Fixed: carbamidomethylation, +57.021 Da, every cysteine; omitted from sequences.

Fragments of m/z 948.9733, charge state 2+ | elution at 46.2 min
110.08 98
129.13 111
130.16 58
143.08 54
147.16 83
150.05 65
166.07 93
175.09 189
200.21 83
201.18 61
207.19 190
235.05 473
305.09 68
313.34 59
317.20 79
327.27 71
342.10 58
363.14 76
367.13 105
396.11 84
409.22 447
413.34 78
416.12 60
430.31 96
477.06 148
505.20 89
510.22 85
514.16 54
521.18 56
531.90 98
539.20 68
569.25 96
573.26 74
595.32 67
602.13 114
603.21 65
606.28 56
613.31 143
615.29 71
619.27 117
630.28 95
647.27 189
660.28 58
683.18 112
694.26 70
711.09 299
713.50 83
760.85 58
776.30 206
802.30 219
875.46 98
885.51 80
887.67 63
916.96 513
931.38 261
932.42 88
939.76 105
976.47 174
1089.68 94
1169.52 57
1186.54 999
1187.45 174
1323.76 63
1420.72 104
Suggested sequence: SM(+15.99)AGNPHPLTVYGPQGVR - 99%
Molecular formula: C82H129N25O25S; Monoisotopic mass: 1895.9312 Da; Mass error: +0.4 ppm; Matched intensity: 41%; Backbone bonds with an ion: 11 of 17; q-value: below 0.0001; Measured neutral mass: 1895.932 Da; Residues the ladder does not order: S1-M2, A3-G4, G13-V17
Fragment ions: y(1) +R 175.09; y(6) 613.31; y(7) +Y 776.30; y(8) +V 875.46; y(9) +T 976.47; y(10) +L 1089.68; y(11) +P 1186.54; y(12) +H 1323.76; y(13) +P 1420.72; b(2) +SM(+15.99) 235.05; b(4) +AG 363.14; b(5) +N 477.06; y(5)-NH3 539.20; y(6)-H2O 595.32; y(11)-NH3 1169.52; b(7)-NH3 694.26; a(7) 683.18; p-H2O^2+ 939.76; H immonium 110.08; y(11) isotope 1187.45

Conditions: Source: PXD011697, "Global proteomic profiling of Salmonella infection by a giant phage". This sample is of Salmonella phage SPN3US origin. Experimental condition: material: cells; medium: M9CA medium with glucose. Proteins were cut into peptides with trypsin. The mass spectrometer used for acquisition was Orbitrap Fusion Lumos. The fragment scans are low resolution (about ±0.5 m/z).